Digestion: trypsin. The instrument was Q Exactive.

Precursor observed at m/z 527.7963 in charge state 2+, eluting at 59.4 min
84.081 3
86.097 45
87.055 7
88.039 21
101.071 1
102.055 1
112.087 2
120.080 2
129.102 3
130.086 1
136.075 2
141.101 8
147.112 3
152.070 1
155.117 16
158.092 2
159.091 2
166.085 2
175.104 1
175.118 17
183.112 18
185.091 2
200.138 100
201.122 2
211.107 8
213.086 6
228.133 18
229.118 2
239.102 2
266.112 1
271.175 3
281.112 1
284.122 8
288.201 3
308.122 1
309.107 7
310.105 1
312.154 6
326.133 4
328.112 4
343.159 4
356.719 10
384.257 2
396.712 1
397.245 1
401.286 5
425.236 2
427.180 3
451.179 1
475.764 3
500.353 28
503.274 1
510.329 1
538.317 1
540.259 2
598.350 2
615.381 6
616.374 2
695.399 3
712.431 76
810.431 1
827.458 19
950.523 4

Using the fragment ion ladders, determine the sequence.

Precursor m/z 527.7963 at 2+ works out to 1053.578 Da neutral mass.

From the C-terminus, the y series, with water plus one proton (19.018) as its origin:
y1 175.118: +156.100 = R
y2 288.201: +113.083 = L/I
y3 401.286: +113.085 = L/I
y4 500.353: +99.067 = V
y5 615.381: +115.028 = D
y6 712.431: +97.050 = P
y7 827.458: +115.027 = D
Gap from the last y ion to MH+: 227.13 = a gap, perhaps A + R, or L/I + N, or Q + V

b series, N-terminal residue first, counted from a proton (1.007):
b2 228.133: +227.126 = a gap, perhaps A + R, or L/I + N, or Q + V
b3 343.159: +115.026 = D

These steps get as far as [227.126 Da]DPDVLLR, leaving the gaps open. L is written for L/I.

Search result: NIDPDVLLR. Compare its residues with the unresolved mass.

227.126 = NI (calculated 227.127)
The peptide's calculated mass is 1053.582 Da.

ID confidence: firm
Peak identities: imm. L/I = 86.097, a1 = 87.055, imm. D = 88.039, imm. R-NH3 = 112.087, y1-NH3 = 158.092, y1 = 175.118, internal-DP-CO = 185.091, a2 = 200.138, internal-ID-CO = 201.122, b2-NH3 = 211.107, internal-DP = 213.086, b2 = 228.133, internal-ID = 229.118, y2-NH3 = 271.175, y2 = 288.201, internal-PDV = 312.154, b3-NH3 = 326.133, internal-DPD = 328.112, b3 = 343.159, y6(2+) = 356.719, y3-NH3 = 384.257, y3 = 401.286, internal-PDVL = 425.236, internal-DPDV = 427.180, y4 = 500.353, internal-PDVLL = 538.317, y5-NH3 = 598.350, y5 = 615.381, y6-NH3 = 695.399, y6 = 712.431, y7-NH3 = 810.431, y7 = 827.458